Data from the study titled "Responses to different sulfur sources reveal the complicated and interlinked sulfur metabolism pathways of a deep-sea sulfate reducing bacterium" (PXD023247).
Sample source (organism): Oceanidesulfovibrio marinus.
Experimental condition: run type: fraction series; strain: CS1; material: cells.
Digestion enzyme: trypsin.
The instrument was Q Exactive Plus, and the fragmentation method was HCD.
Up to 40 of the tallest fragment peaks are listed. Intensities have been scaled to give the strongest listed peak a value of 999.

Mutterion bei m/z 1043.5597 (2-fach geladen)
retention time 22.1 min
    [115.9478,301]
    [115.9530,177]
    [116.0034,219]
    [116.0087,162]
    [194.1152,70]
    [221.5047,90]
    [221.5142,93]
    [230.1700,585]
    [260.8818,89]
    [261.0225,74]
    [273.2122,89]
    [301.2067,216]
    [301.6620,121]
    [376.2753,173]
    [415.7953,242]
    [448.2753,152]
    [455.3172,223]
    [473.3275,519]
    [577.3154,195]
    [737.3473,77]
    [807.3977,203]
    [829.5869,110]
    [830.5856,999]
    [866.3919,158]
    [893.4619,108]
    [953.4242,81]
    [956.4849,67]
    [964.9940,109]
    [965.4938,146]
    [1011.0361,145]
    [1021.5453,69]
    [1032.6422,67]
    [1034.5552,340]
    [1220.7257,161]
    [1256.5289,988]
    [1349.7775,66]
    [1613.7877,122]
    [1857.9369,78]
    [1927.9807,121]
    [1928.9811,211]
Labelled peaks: {"230.1700": "tag ion", "273.2122": "a1", "301.2067": "b1", "376.2753": "y1", "448.2753": "b2", "455.3172": "y2-H2O", "473.3275": "y2", "577.3154": "b3", "737.3473": "b4", "807.3977": "b10^2+", "830.5856": "y3", "866.3919": "b5", "893.4619": "y11^2+", "953.4242": "b6", "1032.6422": "y5", "1034.5552": "precursor-H2O^2+", "1220.7257": "y7", "1256.5289": "b9", "1349.7775": "y8", "1613.7877": "b10"}
Assignment: [+229.1629]-AFEC[+57.0215]ESTSDK[+229.1629]PK[+229.1629] (99%)
PTMs: a TMT 6/10/11-plex tag on the N-terminus, carbamidomethylation on C4, a TMT 6/10/11-plex tag on K10 and a TMT 6/10/11-plex tag on K12
Share of listed intensity explained: 67%
Bond coverage: 10 of 11
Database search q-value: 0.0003
Species: Oceanidesulfovibrio marinus